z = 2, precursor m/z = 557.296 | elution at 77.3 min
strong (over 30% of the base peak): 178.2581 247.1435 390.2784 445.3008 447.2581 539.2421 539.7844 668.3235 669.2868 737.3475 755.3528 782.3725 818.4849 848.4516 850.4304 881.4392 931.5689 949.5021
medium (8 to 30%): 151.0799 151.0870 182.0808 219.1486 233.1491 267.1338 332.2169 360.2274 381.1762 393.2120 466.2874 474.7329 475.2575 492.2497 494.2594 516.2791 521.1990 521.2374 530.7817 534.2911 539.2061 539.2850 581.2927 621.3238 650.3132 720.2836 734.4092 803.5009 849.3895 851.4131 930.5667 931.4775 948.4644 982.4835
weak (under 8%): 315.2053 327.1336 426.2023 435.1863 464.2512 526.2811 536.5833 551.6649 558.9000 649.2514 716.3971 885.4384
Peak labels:
* 233.15 = y2
* 332.22 = y3
* 445.30 = y4
* 327.13 = b2
* 426.20 = b3
* 669.29 = b6
* 782.37 = b7
* 881.44 = b8
* 982.48 = b9
Candidate: YYVGGEIVTI
ID confidence: 0.99
Modified residues: none | Chemical formula: C53H80N10O16 | Calculated mass: 1112.5754 Da | Intensity explained: 23% | Backbone bonds with an ion: 6 of 9 | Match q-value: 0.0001 | Protein match: Coatomer subunit beta' (COPB2, P35606) | Protein positions: 545-554 | Taxon: Homo sapiens | Observed mass: 1112.577 Da
Looks chimeric with: VFISSSLNTF/2 at m/z 557.79, with b2 247.14, y2 267.13, b3 360.23, y3 381.18, b4 447.26, y4 494.26, b5 534.29, y5 581.29, b6 621.32, y6 668.32, b7 734.41, y7 755.35, b8 848.45, b9 949.50

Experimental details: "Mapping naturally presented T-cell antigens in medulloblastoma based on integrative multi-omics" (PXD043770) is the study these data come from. In terms of species, the sample is from Homo sapiens. Sample conditions: material: brain tumor tissue; clinical group: medulloblastoma; extract: HLA class I immunoprecipitation (W6/32). These peptides were analyzed without prior protease digestion. For these measurements the instrument was Orbitrap Fusion Lumos and fragmentation was done by CID.